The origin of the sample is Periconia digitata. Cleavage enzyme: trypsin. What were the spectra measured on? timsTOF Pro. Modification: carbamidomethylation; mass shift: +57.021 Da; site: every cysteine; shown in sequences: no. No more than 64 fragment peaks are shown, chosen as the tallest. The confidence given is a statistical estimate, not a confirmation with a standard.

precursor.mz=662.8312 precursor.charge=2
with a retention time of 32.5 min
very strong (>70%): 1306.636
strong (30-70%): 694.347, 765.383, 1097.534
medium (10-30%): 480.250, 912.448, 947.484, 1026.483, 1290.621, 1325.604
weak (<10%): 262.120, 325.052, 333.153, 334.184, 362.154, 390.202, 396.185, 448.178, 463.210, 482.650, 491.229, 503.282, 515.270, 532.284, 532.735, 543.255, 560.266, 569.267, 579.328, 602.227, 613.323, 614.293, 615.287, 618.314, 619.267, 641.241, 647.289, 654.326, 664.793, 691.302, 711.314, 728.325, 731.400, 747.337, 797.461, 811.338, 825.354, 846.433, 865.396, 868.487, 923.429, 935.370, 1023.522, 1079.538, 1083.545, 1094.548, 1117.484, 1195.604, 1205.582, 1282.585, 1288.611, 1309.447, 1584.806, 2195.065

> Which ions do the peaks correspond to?
y4 at 480.25 | y5 at 579.33 | y6 at 694.35 | y7 at 765.38 | y8 at 912.45 | y9 at 1026.48 | y10 at 1097.53 | y10-H2O at 1079.54 | b4-NH3 at 396.19 | b5-NH3 at 543.26 | b6-NH3 at 614.29 | b7-H2O at 728.33 | precursor-NH3^2 at 654.33 | internal-ANF at 333.15 | internal-NFAD at 448.18

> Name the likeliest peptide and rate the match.
QVANFADVFTGR (0.99)

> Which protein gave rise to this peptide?
Ran GTPase activating protein 1 (PDIGIT_LOCUS4587, A0A9W4UC40), residues 64 to 75.

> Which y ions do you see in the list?
y4, y5, y6, y7, y8, y9 and y10.

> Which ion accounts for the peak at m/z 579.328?
Identity of m/z 579.328: y5 - the last 5 residues (VFTGR), charge 1+.